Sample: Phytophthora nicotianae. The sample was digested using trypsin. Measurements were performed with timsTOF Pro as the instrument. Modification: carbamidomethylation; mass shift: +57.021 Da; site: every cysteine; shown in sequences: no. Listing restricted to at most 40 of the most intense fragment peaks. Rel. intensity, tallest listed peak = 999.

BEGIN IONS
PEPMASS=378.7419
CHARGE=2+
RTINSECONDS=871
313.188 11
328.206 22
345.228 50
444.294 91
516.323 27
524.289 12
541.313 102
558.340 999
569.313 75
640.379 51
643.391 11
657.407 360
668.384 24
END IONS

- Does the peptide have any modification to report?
  No, none.

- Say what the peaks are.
  345.228 -> y3 +LGR, 444.294 -> y4 +V, 558.340 -> y5 +N, 657.407 -> y6 +V, 313.188 -> b3 +VVN, 541.313 -> y5-NH3, 640.379 -> y6-NH3

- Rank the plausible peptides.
  VVNVLGR
Est. probability: 99%
Also possible: n/a

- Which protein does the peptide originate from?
  Katanin p60 ATPase-containing subunit A-like 2 (KATNAL2, A0A0W8AXZ7), residues 574 to 580 (shared; other genes: 1).

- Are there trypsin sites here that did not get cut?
  Zero.

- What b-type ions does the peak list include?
  b3.

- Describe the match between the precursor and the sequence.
  theoretical_mz=378.7400; error=+5.1 ppm.